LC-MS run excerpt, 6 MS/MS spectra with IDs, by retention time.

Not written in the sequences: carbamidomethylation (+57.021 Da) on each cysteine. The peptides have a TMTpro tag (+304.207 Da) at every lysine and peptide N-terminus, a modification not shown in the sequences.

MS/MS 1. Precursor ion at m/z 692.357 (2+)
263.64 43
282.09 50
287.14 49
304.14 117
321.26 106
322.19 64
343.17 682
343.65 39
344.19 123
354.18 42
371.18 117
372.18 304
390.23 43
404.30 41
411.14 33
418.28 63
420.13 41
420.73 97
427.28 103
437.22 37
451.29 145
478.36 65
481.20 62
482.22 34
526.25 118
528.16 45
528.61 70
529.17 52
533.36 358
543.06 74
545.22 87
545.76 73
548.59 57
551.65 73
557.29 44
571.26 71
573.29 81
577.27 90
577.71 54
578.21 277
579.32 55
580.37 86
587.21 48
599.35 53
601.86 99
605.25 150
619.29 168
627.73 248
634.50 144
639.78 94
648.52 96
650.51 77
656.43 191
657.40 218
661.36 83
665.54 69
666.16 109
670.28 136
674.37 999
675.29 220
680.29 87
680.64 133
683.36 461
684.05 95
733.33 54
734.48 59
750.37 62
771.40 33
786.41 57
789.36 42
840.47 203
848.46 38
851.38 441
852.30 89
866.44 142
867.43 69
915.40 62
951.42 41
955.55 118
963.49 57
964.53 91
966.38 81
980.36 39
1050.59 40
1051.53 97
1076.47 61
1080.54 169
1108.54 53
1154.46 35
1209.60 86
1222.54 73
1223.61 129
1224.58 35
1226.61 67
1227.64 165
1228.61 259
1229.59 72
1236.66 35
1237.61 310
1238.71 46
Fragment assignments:
- 304.14: y2 +ER
- 750.37: y6
- 851.38: y7 +T
- 966.38: y8 +D
- 418.28: b1 +L
- 533.36: b2 +D
- 634.50: b3 +T
- 951.42: b6 +PGY
- 1080.54: b7 +E
- 1209.60: b8 +E
- 287.14: y2-NH3
- 578.21: y4-H2O
- 733.33: y6-NH3
- 390.23: a1
- 683.36: p-H2O++
- 852.30: y7 M+1
Top hit: LDTPGYEER
Est. probability: 99%
Calculated monoisotopic mass: 1382.7002 Da

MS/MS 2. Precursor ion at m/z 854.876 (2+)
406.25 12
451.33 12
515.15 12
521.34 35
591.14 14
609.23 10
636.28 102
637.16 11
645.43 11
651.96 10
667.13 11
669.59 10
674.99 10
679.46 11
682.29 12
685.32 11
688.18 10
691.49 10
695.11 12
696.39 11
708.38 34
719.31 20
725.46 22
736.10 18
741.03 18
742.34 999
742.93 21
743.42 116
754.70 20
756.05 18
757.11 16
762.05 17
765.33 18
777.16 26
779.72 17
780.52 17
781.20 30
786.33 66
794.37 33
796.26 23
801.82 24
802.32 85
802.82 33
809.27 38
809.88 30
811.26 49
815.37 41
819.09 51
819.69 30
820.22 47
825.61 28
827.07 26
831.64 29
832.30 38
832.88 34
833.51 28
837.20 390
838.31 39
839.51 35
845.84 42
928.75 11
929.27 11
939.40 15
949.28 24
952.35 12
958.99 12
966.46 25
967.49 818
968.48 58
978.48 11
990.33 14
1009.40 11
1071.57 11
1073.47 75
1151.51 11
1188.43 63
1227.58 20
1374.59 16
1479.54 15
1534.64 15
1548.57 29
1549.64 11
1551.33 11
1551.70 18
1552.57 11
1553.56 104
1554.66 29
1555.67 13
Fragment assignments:
- 742.34: y5
- 1073.47: y8 +TDD
- 1188.43: y9 +D
- 521.34: b2 +TD
- 636.28: b3 +D
- 967.49: b6 +TDD
- 1227.58: b8 +PY
- 845.84: p-H2O++
- 637.16: b3 M+1
- 968.48: b6 M+1
Top hit: TDDTDDPYFCR
Est. probability: 99%
Calculated monoisotopic mass: 1707.7371 Da

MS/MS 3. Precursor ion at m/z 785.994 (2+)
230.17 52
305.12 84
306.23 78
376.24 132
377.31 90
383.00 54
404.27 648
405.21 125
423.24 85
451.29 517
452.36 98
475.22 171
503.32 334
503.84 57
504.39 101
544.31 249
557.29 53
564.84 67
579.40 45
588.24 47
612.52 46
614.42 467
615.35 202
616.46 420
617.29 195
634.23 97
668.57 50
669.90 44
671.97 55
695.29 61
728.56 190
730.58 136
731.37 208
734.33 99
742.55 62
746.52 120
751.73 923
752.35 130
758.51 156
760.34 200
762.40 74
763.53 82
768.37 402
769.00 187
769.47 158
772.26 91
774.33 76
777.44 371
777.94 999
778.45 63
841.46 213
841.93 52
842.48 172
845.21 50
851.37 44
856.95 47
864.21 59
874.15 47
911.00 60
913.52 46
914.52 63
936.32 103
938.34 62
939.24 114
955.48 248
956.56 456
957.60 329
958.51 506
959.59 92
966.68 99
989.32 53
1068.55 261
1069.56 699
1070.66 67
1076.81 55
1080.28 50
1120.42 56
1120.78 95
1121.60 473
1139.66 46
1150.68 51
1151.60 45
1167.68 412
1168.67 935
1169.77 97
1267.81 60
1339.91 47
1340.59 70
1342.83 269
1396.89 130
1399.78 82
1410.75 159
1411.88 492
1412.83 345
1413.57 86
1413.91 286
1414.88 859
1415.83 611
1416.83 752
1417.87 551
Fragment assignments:
- 451.29: y1 +K
- 614.42: y2 +Y
- 841.46: y4 +NL
- 955.48: y5 +N
- 1068.55: y6 +L
- 1167.68: y7 +V
- 404.27: b1 +V
- 503.32: b2 +V
- 616.46: b3 +L
- 730.58: b4 +N
- 1120.78: b7 +NLY
- 1150.68: y7-NH3
- 376.24: a1
- 475.22: a2
- 777.44: p-H2O++
- 777.94: p-NH3++
- 405.21: b1 M+1
- 452.36: y1 M+1
- 615.35: y2 M+1
- 617.29: b3 M+1
- 1151.60: y7-NH3 M+1
Top hit: VVLNNLYK
Est. probability: 99%
Calculated monoisotopic mass: 1569.9740 Da

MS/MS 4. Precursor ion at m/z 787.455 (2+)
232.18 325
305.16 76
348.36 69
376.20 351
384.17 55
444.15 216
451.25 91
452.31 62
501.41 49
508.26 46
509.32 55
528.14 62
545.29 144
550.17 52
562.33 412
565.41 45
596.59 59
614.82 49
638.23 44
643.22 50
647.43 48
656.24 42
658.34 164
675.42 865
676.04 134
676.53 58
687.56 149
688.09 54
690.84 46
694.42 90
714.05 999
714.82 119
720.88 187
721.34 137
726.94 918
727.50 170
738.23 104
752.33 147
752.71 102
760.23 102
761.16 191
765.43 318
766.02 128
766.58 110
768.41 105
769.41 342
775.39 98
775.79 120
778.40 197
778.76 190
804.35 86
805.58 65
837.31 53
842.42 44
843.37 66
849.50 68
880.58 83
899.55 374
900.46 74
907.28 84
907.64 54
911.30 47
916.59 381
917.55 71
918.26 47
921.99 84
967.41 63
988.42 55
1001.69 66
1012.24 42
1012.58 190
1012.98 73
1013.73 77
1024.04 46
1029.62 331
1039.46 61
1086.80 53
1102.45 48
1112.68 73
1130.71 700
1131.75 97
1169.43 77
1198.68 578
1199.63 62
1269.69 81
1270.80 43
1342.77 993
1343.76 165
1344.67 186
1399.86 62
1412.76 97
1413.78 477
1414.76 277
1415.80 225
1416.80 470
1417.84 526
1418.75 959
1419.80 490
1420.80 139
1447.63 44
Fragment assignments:
- 232.18: y2 +GR
- 444.15: y4 +PD
- 545.29: y5 +T
- 658.34: y6 +L
- 899.55: y8 +IQ
- 1012.58: y9 +L
- 1198.68: y10 +W
- 376.20: b1 +A
- 562.33: b2 +W
- 675.42: b3 +L
- 916.59: b5 +IQ
- 1029.62: b6 +L
- 1130.71: b7 +T
- 1342.77: b9 +PD
- 1399.86: b10 +G
- 768.41: y7-H2O
- 769.41: y7-NH3
- 1112.68: b7-H2O
- 348.36: a1
- 647.43: a3
- 1001.69: a6
- 778.40: p-H2O++
- 900.46: y8 M+1
- 917.55: b5 M+1
- 1131.75: b7 M+1
- 1199.63: y10 M+1
- 1343.76: b9 M+1
Top hit: AWLIQLTPDGR
Est. probability: 99%
Calculated monoisotopic mass: 1572.8949 Da

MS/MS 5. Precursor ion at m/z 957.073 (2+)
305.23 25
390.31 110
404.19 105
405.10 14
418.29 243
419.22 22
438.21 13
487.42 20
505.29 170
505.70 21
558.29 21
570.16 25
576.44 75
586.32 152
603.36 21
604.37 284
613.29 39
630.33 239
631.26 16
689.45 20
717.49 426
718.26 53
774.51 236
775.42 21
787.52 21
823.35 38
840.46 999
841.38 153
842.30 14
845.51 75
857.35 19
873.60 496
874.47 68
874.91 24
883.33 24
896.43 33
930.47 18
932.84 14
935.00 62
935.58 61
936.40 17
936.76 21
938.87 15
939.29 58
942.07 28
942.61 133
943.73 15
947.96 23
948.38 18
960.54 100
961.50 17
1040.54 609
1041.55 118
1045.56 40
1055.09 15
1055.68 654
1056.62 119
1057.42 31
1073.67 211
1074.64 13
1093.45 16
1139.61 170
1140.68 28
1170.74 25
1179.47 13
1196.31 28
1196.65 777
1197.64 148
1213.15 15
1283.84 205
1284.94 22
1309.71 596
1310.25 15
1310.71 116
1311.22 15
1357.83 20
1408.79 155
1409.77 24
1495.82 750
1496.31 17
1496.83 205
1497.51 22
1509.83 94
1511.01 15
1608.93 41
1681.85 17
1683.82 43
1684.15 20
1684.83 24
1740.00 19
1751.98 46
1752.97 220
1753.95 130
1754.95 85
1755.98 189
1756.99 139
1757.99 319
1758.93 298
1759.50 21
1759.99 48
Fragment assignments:
- 404.19: y4
- 630.33: y6 +PE
- 840.46: y8 +PL
- 1040.54: y10 +SI
- 1139.61: y11 +V
- 1196.65: y12 +G
- 1309.71: y13 +L
- 1408.79: y14 +V
- 1495.82: y15 +S
- 418.29: b1 +I
- 505.29: b2 +S
- 604.37: b3 +V
- 717.49: b4 +L
- 774.51: b5 +G
- 873.60: b6 +V
- 960.54: b7 +S
- 1073.67: b8 +I
- 1170.74: b9 +P
- 1283.84: b10 +L
- 1509.83: b12 +PE
- 613.29: y6-NH3
- 823.35: y8-NH3
- 935.58: y9-H2O
- 586.32: b3-H2O
- 942.61: b7-H2O
- 1055.68: b8-H2O
- 390.31: a1
- 576.44: a3
- 689.45: a4
- 845.51: a6
- 947.96: p-H2O++
- 405.10: y4 M+1
- 419.22: b1 M+1
- 631.26: y6 M+1
- 775.42: b5 M+1
- 841.38: y8 M+1
- 874.47: b6 M+1
- 943.73: b7-H2O M+1
- 961.50: b7 M+1
- 1041.55: y10 M+1
- 1056.62: b8-H2O M+1
- 1074.64: b8 M+1
- 1140.68: y11 M+1
- 1197.64: y12 M+1
- 1284.94: b10 M+1
- 1409.77: y14 M+1
- 1511.01: b12 M+1
Top hit: ISVLGVSIPLPEGTAR
Est. probability: 99%
Calculated monoisotopic mass: 1912.1318 Da

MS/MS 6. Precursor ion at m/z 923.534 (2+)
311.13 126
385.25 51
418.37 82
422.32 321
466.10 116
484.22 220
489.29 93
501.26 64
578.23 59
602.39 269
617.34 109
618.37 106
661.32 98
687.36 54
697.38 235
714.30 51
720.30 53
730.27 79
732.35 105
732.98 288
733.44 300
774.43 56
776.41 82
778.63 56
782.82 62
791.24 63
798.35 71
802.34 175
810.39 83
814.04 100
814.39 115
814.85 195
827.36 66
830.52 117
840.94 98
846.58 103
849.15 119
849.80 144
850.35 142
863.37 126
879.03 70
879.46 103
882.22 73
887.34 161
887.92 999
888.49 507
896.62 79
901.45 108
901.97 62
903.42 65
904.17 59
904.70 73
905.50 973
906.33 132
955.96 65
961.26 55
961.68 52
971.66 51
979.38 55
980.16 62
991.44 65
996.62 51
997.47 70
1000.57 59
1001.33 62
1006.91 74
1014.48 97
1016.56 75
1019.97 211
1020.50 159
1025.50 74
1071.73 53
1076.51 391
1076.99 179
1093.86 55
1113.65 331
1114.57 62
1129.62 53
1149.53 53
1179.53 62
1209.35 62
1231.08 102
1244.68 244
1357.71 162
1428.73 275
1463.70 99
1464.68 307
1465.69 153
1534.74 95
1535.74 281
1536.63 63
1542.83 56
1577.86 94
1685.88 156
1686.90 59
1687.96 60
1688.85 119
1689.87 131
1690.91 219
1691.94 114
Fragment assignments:
- 602.39: y6
- 830.52: y8 +LD
- 1000.57: y10 +AV
- 1113.65: y11 +I
- 1357.71: y13 +ED
- 1428.73: y14 +A
- 418.37: b1 +L
- 618.37: b3 +AE
- 733.44: b4 +D
- 846.58: b5 +I
- 1016.56: b7 +AV
- 1129.62: b8 +L
- 1244.68: b9 +D
- 489.29: y5 or b2
- 1114.57: y11 M+1
Top hit: LAEDIAVLDLLSGGR
Est. probability: 90%
Calculated monoisotopic mass: 1845.0532 Da

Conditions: Sample: Streptomyces formicae. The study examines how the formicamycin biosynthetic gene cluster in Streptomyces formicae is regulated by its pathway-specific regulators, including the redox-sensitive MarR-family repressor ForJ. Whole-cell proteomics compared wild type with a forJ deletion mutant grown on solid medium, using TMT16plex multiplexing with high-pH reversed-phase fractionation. Recorded for this sample: material: whole-cell biomass; medium: SFM agar; time: 5 days growth. Digestion protease: trypsin. Acquisition details: instrument Orbitrap Eclipse, fragmentation CID. MS2 resolution: low (0.5 m/z tolerance).